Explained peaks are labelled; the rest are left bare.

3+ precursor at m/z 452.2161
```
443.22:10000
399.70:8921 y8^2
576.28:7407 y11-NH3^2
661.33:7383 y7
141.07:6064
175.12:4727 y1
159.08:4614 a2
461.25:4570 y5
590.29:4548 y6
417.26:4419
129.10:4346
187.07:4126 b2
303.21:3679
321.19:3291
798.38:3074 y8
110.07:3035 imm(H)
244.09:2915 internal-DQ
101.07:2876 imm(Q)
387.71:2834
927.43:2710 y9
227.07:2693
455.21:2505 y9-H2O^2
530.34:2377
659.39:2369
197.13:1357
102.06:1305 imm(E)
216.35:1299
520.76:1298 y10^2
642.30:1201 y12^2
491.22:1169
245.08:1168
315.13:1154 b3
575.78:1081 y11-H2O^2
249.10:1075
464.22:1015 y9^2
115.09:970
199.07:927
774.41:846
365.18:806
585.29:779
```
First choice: ADQIEHAEGGATR
Reliability: 99%
Alternative assignments: none found
Precursor mass error: -0.6 ppm | Cleavages seen: 9 of 12 | Neutral mass: 1353.626 Da | Order not shown by the fragments: G9-T12

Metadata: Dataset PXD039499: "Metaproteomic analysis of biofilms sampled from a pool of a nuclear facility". For digestion, trypsin was used. The mass spectrometer was Q Exactive HF.